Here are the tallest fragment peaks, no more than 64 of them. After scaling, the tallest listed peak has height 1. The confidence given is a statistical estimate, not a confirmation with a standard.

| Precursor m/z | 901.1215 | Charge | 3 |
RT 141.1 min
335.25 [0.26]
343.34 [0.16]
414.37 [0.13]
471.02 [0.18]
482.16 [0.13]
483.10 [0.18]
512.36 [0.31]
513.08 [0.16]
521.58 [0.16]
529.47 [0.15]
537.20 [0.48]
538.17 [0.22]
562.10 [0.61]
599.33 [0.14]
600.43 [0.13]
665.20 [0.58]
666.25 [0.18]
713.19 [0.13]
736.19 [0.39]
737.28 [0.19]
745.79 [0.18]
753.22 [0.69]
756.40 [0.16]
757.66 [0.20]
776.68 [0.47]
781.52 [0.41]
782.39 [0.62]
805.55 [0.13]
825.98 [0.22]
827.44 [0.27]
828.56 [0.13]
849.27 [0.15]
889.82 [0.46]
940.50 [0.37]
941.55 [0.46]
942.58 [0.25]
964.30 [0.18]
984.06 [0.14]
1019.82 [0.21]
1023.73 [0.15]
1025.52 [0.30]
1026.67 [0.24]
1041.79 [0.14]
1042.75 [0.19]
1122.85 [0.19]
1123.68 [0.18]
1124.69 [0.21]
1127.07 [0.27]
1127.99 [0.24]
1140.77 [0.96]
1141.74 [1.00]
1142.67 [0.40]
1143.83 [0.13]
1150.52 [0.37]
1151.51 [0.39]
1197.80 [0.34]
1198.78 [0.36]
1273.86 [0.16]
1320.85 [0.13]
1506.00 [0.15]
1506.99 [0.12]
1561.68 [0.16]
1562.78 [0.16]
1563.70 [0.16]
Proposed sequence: [TMT6plex]-VGQLEAITVGPWAGEDLAQSDC[Carbamidomethyl]R
Confidence: confident
Elemental formula: C113[13C]4H186N31[15N]O39S
Explained intensity: 45%
Bonds covered: 14 of 22
Protein's organism: Paratrimastix pyriformis
Fragment annotation:
335.25 [0.26] = y2
343.34 [0.16] = ?
414.37 [0.13] = ?
471.02 [0.18] = b7²⁺
482.16 [0.13] = ?
483.10 [0.18] = ?
512.36 [0.31] = ?
513.08 [0.16] = ?
521.58 [0.16] = ?
529.47 [0.15] = ?
537.20 [0.48] = y4
538.17 [0.22] = y4 isotope
562.10 [0.61] = ?
599.33 [0.14] = a4 or b10²⁺
600.43 [0.13] = ?
665.20 [0.58] = y5
666.25 [0.18] = y5 isotope
713.19 [0.13] = ?
736.19 [0.39] = y6
737.28 [0.19] = y6 isotope
745.79 [0.18] = ?
753.22 [0.69] = y13²⁺
756.40 [0.16] = b5
757.66 [0.20] = ?
776.68 [0.47] = b13²⁺
781.52 [0.41] = y14²⁺
782.39 [0.62] = ?
805.55 [0.13] = ?
825.98 [0.22] = ?
827.44 [0.27] = b6
828.56 [0.13] = b6 isotope
849.27 [0.15] = y7
889.82 [0.46] = ?
940.50 [0.37] = b7
941.55 [0.46] = ?
942.58 [0.25] = ?
964.30 [0.18] = y8
984.06 [0.14] = ?
1019.82 [0.21] = ?
1023.73 [0.15] = b8-H2O
1025.52 [0.30] = ?
1026.67 [0.24] = ?
1041.79 [0.14] = b8
1042.75 [0.19] = ?
1122.85 [0.19] = ?
1123.68 [0.18] = ?
1124.69 [0.21] = ?
1127.07 [0.27] = b20²⁺
1127.99 [0.24] = ?
1140.77 [0.96] = b9
1141.74 [1.00] = ?
1142.67 [0.40] = ?
1143.83 [0.13] = ?
1150.52 [0.37] = y10
1151.51 [0.39] = ?
1197.80 [0.34] = b10
1198.78 [0.36] = ?
1273.86 [0.16] = ?
1320.85 [0.13] = ?
1506.00 [0.15] = ?
1506.99 [0.12] = ?
1561.68 [0.16] = y14
1562.78 [0.16] = y14 isotope
1563.70 [0.16] = ?

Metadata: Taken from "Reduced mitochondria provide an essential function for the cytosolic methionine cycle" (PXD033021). Species of origin: Paratrimastix pyriformis. Recorded for this sample: material: cells; tmt channels: differential centrifugation subcellular fractions (LOPIT). The digestion used trypsin. The spectra come from Orbitrap Fusion, and fragmentation was by CID. Fragments were measured at unit resolution, so match them within 0.5 m/z.